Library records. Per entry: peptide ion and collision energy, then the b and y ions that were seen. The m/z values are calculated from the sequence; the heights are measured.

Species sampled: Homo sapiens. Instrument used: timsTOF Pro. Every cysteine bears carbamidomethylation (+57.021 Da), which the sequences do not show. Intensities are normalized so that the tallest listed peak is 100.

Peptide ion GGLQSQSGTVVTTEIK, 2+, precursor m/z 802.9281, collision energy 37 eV
228.134 20 b3
356.193 44 b4
389.239 18 y3
443.225 36 b5
490.287 100 y4
571.283 21 b6
591.335 70 y5
658.315 17 b7
690.403 59 y6
715.337 19 b8
789.472 39 y7
816.385 13 b9
890.519 7 y8
915.453 26 b10
947.541 68 y9
1014.521 29 b11
1034.573 50 y10
1115.569 19 b12
1162.631 15 y11
1216.617 9 b13
1249.663 32 y12
1377.722 14 y13

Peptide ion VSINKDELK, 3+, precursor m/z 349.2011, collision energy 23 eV
260.197 59 y2
373.706 100 y6++
414.235 36 b4
450.245 39 b8++
473.764 90 y8++
504.266 37 y4
632.361 29 y5
746.404 40 y6
859.488 35 y7

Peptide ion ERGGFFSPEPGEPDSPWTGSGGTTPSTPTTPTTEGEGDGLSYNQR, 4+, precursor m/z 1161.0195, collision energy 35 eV
417.220 52 y3
505.239 69 y9++
552.759 100 b10++
580.284 38 y4
598.271 85 y11++
667.316 81 y5
694.318 57 b13++
780.400 38 y6
781.363 31 b7
795.347 84 b15++
812.366 83 y15++
837.421 40 y7
952.448 23 y8
961.940 75 y18++
1007.458 33 b9
1009.470 61 y9
1012.464 98 y19++
1087.974 98 b21++
1116.485 63 b22++
1161.532 77 b11
1217.533 93 b24++
1360.099 68 b27++

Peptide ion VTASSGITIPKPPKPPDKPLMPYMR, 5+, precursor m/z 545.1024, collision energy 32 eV
359.193 48 b4
469.223 45 y3
566.276 34 y4
575.791 33 y9++
672.844 55 y11++
697.316 79 y5
736.891 51 y12++
810.400 39 y6
833.944 45 y14++
907.453 100 y7
946.518 85 y16++
1247.628 43 y10
1249.715 49 b13

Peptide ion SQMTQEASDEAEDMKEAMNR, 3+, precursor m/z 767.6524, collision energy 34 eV
216.098 55 b2
289.162 41 y2
347.138 33 b3
374.692 66 y6++
440.212 55 y7++
448.186 33 b4
491.239 48 y4
497.726 42 y8++
562.247 61 y9++
576.245 11 b5
597.766 47 y10++
620.282 20 y5
662.287 33 y11++
705.287 17 b6
719.800 60 y12++
748.377 32 y6
763.317 49 y13++
798.835 34 y14++
863.356 100 b8
927.386 32 y16++
977.909 55 y17++
978.383 43 b9
994.444 22 y8
1043.430 37 y18++
1123.487 25 y9
1194.524 5 y10
1525.626 23 y13
1596.663 5 y14